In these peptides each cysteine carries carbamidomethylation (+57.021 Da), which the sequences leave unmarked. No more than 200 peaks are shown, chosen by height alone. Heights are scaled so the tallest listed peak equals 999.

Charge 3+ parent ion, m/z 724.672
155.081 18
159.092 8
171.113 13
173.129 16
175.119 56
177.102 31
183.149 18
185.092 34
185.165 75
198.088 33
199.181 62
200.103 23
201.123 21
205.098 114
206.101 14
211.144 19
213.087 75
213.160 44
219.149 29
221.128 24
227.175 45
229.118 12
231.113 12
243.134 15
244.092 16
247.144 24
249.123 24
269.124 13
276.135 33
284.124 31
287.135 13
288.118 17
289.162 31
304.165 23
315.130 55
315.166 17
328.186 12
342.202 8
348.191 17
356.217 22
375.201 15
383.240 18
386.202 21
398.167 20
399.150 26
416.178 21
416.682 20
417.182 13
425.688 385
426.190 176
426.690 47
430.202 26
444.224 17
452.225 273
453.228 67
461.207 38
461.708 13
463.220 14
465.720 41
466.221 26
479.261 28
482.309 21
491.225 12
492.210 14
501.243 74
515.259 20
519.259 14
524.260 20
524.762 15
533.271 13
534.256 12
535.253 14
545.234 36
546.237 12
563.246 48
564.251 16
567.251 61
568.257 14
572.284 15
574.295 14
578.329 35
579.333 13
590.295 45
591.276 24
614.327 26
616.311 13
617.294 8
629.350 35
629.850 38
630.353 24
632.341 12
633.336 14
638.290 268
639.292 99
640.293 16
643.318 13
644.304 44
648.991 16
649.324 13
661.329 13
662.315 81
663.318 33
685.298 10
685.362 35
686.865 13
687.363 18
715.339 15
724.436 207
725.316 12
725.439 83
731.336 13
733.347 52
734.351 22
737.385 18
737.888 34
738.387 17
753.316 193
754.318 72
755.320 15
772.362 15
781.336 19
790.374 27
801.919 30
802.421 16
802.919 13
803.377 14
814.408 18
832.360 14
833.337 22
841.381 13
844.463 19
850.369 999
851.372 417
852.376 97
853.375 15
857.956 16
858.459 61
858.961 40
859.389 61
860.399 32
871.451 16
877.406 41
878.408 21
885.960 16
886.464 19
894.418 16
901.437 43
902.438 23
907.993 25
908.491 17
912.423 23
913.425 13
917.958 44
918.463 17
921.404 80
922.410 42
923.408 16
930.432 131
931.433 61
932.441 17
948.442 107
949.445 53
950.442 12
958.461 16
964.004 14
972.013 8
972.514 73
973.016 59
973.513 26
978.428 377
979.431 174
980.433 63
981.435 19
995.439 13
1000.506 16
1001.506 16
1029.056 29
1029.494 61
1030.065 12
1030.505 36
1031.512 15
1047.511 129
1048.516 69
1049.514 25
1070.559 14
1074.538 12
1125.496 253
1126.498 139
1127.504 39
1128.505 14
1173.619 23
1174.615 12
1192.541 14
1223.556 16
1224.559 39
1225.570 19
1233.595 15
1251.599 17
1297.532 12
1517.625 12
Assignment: AGADTFVAGSAVFGAPDADGGYR
Probability correct: 99%
Modified residues: none; Molecular formula: C95H138N26O33; Monoisotopic mass: 2170.9920 Da; Matched intensity: 72%; Bond coverage: 18 of 22; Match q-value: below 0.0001; Taxon: Cupriavidus necator; Residues whose order the peaks leave open: A1-A3, G20-Y22
Labelled peaks:
- y1, 175.119
- y4, 452.225
- y5, 567.251
- y6, 638.290
- y7, 753.316
- y8, 850.369
- y8^2, 425.688
- y9, 921.404
- y9^2, 461.207
- y10, 978.428
- y11, 1125.496
- y12, 1224.559
- b3, 200.103
- b4, 315.130
- b5, 416.178
- b6, 563.246
- b7, 662.315
- b8, 733.347
- b9, 790.374
- b10, 877.406
- b11, 948.442
- b12, 1047.511
- b14, 1251.599
- y8-H2O, 832.360
- y8-NH3, 833.337
- b5-H2O, 398.167
- b6-H2O, 545.234
- b7-H2O, 644.304
- b8-H2O, 715.339
- b9-H2O, 772.362
- b10-H2O, 859.389
- b11-H2O, 930.432
- b12-H2O, 1029.494
- b14-H2O, 1233.595
- a4, 287.135
- a6, 535.253
- VA internal, 171.113
- FG-CO internal, 177.102
- PD-CO internal, 185.092
- FG internal, 205.098
- PD internal, 213.087
- FV-CO internal, 219.149
- TF-CO internal, 221.128
- TF-H2O internal, 231.113
- GAD internal, 244.092
- FV internal, 247.144
- TF internal, 249.123
- FGA internal, 276.135
- APD internal, 284.124
- ADT internal, 288.118
- VFG internal, 304.165
- VAGS internal, 315.166
- TFV internal, 348.191
- FVAG internal, 375.201
- PDAD internal, 399.150
- DTFV internal, 463.220
- FG internal 13C, 206.101
- y8^2 13C, 426.190
- y8^2 13C2, 426.690
- y4 13C, 453.228
- y9^2 13C, 461.708
- b6-H2O 13C, 546.237
- b6 13C, 564.251
- y5 13C, 568.257
- y6 13C, 639.292
- y6 13C2, 640.293
- b7 13C, 663.318
- b8 13C, 734.351
- y7 13C, 754.318
- y7 13C2, 755.320
- y8 13C, 851.372
- y8 13C2, 852.376
- y8 13C3, 853.375
- b10-H2O 13C, 860.399
- b10 13C, 878.408
- y9 13C, 922.410
- y9 13C2, 923.408
- b11-H2O 13C, 931.433
- b11-H2O 13C2, 932.441
- b11 13C, 949.445
- b11 13C2, 950.442
- y10 13C, 979.431
- y10 13C2, 980.433
- y10 13C3, 981.435
- b12-H2O 13C, 1030.505
- b12-H2O 13C2, 1031.512
- b12 13C, 1048.516
- b12 13C2, 1049.514
- y11 13C, 1126.498
- y11 13C2, 1127.504
- y11 13C3, 1128.505
- y12 13C, 1225.570
Looks chimeric with: AKEELIEFGGVVSEALPDNR, 3+, precursor 725.04. Ions: y2 289.162, y4 501.243, y5 614.327, y6 685.362, y7 814.408, y8 901.437, y9 1000.506, b11 1173.619

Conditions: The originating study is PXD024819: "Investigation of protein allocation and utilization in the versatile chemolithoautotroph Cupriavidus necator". The biological material was derived from Cupriavidus necator H16. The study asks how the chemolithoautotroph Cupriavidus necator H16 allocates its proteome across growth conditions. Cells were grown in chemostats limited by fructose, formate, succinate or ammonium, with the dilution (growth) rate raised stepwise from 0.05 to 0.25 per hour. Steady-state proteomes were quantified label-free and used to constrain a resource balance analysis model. The protein sample was treated with trypsin for digestion. Measured on Q Exactive HF (HCD).